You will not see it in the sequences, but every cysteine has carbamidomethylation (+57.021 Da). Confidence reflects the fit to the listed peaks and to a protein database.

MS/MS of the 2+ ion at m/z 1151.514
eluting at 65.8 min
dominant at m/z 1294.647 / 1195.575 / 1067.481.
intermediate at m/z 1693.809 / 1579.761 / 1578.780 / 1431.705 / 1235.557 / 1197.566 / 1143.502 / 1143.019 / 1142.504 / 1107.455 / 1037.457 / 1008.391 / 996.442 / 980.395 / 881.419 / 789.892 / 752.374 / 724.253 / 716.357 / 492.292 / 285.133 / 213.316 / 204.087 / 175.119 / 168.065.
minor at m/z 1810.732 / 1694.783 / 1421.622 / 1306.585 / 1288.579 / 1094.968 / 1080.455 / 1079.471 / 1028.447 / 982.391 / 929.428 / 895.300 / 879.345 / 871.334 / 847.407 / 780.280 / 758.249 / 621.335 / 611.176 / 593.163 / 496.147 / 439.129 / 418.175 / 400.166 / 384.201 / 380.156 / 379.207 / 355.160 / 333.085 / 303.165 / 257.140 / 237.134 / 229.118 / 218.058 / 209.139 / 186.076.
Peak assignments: y1 at 175.119; y3 at 379.207; y4 at 492.292; y5 at 621.335; y6 at 752.374; y7 at 881.419; y8 at 996.442; y9 at 1067.481; y10 at 1195.575; y11 at 1294.647; y12 at 1431.705; y12²⁺ at 716.357; y13 at 1578.780; y13²⁺ at 789.892; y14 at 1693.809; y14²⁺ at 847.407; y17²⁺ at 1037.457; y18²⁺ at 1094.968; b2 at 229.118; b6 at 724.253; b7 at 871.334; b8 at 1008.391; b9 at 1107.455; b10 at 1235.557; b11 at 1306.585; b12 at 1421.622; b15 at 1810.732; y17-H2O²⁺ at 1028.447; b11-H2O at 1288.579; a8 at 980.395; p-H2O²⁺ at 1142.504; p-NH3²⁺ at 1143.019; internal-HV-CO at 209.139; internal-GC at 218.058; internal-HV at 237.134; internal-FH-CO at 257.140; internal-FH at 285.133; internal-DGC at 333.085; internal-FHV at 384.201; internal-CYD at 439.129; internal-DGCY at 496.147
Assignment: IDGCYDFHVKADEMELGFR
Certainty: confident, 99%
Mods: only the fixed ones
Share of listed intensity explained: 80%
Cleavages seen: 15 of 18
Source protein: Alpha-2-macroglobulin (DPMN_107739, A0A9D4K7I7)
Residues: 317-335
Residues the ladder does not order: G3-Y5, G17-F18

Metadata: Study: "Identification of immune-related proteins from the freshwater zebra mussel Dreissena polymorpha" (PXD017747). The material is from Dreissena polymorpha. The study looks for immune proteins of the zebra mussel Dreissena polymorpha by exposing pooled hemolymph ex vivo for 4 h to the protozoan Cryptosporidium parvum or to RNA poly I:C (a virus mimic), against unexposed controls. Hemocytes and plasma were analysed separately by label-free shotgun proteomics, with five replicates per condition and compartment. Cleavage enzyme: trypsin. Source instrument: Q Exactive HF.